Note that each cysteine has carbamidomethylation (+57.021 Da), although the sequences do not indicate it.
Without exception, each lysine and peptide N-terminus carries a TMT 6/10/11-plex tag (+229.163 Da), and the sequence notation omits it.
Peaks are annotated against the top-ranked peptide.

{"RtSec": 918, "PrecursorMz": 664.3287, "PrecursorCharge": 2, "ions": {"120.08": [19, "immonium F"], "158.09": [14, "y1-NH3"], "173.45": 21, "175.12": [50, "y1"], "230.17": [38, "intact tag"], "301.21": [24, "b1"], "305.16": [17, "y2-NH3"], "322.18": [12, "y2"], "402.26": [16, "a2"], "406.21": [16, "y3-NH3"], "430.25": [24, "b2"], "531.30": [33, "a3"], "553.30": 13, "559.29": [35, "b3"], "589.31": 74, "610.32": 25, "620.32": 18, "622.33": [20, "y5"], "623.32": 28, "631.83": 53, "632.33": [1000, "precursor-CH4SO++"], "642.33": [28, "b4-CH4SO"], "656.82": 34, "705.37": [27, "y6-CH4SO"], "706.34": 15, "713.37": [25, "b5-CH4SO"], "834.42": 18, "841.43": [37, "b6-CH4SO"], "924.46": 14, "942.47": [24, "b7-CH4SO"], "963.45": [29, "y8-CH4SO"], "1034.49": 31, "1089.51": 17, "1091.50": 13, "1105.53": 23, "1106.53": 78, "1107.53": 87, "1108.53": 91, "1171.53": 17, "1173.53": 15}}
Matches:
1. AEEM(ox)AQTFR (0.90)
Formula: C53[13C]4H91N14[15N]O19S | Monoisotopic mass: 1326.6441 Da | Share of listed intensity explained: 69% | Bonds covered: 6 of 8 | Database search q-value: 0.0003

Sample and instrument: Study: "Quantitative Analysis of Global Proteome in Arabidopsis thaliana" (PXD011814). Derived from Arabidopsis thaliana. Proteolysis was carried out with trypsin. The peptide ions were fragmented by HCD; the mass spectrometer was Q Exactive.